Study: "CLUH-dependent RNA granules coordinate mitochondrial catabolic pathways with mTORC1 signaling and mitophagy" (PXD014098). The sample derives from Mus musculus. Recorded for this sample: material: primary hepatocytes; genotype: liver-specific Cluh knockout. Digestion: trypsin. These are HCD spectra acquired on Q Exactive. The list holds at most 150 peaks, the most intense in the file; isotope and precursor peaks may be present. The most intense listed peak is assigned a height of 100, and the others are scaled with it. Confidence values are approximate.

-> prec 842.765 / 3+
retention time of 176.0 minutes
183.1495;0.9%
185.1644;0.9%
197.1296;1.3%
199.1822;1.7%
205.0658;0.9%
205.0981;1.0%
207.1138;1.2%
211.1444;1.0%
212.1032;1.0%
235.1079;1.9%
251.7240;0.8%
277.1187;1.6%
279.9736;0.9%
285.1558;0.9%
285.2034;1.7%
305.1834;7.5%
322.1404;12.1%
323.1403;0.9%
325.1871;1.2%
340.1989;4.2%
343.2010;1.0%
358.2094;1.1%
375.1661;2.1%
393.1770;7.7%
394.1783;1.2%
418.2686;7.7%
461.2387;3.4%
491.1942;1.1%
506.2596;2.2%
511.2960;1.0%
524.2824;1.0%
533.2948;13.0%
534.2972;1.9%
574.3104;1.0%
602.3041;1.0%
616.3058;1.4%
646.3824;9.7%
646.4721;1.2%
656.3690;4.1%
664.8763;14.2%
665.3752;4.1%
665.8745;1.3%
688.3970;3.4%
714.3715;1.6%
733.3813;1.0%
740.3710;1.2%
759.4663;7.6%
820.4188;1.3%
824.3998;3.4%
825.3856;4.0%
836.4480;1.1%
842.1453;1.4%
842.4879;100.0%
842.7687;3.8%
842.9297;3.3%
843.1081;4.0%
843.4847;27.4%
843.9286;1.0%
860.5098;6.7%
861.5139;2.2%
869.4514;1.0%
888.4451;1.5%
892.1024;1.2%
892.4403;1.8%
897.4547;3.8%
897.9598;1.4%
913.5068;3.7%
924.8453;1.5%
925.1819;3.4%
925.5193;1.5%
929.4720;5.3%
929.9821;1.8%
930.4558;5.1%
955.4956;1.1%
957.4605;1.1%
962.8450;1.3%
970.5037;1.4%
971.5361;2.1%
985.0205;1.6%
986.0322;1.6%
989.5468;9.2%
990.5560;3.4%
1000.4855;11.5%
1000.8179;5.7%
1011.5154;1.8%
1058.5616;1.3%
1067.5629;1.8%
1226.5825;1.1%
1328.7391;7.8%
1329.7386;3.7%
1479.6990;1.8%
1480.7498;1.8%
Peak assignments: 305.1834 (y3), 418.2686 (y4), 533.2948 (y5), 646.3824 (y6), 759.4663 (y7), 860.5098 (y8), 989.5468 (y9), 1328.7391 (y12), 664.8763 (y12 2+), 740.3710 (y13 2+), 897.4547 (y17 2+), 1067.5629 (y21 2+), 322.1404 (b3), 393.1770 (b4), 506.2596 (b5), 733.3813 (b8), 971.5361 (y9-H2O), 656.3690 (y12-NH3 2+), 888.4451 (y17-H2O 2+), 1058.5616 (y21-H2O 2+), 375.1661 (b4-H2O), 602.3041 (b7-H2O), 825.3856 (b17-NH3 2+), 842.7687 (parent 3+), 207.1138 (int(AY-CO)), 212.1032 (int(PN)), 235.1079 (int(AY)), 285.1558 (int(GGLG)), 340.1989 (int(PNK)), 491.1942 (int(C(triox)PNK)), 323.1403 (b3 M+1), 394.1783 (b4 M+1), 534.2972 (y5 M+1), 665.3752 (y12 2+ M+1), 665.8745 (y12 2+ M+2), 843.1081 (parent 3+ M+1), 861.5139 (y8 M+1), 897.9598 (y17 2+ M+1), 990.5560 (y9 M+1), 1329.7386 (y12 M+1)
Match: SAYALGGLGSGIC(triox)PNKETLIDLGTK
Conf.: 0.90
Formula: C108H180N28O39S
Theoretical neutral mass: 2525.2683 Da
Explained intensity: 42%
Bond coverage: 13 of 24
From protein: Carbamoyl-phosphate synthase [ammonia], mitochondrial (Cps1, Q8C196)
Taxon: Mus musculus
Observed mass: 2525.273 Da
Order taken from the database: S1-Y3, G6-L8, G9-I12, P14-K16, G23-K25